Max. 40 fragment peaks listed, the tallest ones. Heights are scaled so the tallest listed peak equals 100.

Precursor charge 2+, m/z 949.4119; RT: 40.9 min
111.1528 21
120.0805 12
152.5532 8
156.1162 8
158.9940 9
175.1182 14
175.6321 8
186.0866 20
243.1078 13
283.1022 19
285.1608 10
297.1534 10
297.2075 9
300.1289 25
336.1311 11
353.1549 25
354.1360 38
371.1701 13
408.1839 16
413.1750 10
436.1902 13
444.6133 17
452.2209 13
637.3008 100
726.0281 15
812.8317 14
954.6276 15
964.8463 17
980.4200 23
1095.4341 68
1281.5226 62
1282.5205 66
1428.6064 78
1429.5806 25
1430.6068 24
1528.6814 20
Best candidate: ANGQVFWDNNDGQNYR
Probability correct: 0.99
Chemical formula: C81H112N26O28 | Theoretical neutral mass: 1896.8139 Da | Precursor error: -2.5 ppm | Explained intensity: 68%
Annotation:
111.1528 21 unassigned
120.0805 12 Imm-F
152.5532 8 unassigned
156.1162 8 unassigned
158.9940 9 unassigned
175.1182 14 y1
175.6321 8 unassigned
186.0866 20 b2
243.1078 13 b3
283.1022 19 unassigned
285.1608 10 unassigned
297.1534 10 unassigned
297.2075 9 unassigned
300.1289 25 internal NGQ
336.1311 11 unassigned
353.1549 25 b4-H2O
354.1360 38 b4-NH3
371.1701 13 b4
408.1839 16 unassigned
413.1750 10 unassigned
436.1902 13 unassigned
444.6133 17 unassigned
452.2209 13 y3
637.3008 100 y5
726.0281 15 unassigned
812.8317 14 unassigned
954.6276 15 unassigned
964.8463 17 unassigned
980.4200 23 y8
1095.4341 68 y9
1281.5226 62 y10
1282.5205 66 y10+i
1428.6064 78 y11
1429.5806 25 b13-NH3
1430.6068 24 unassigned
1528.6814 20 unassigned

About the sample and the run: Organism(s): Homo sapiens. The peptide ions were fragmented by HCD.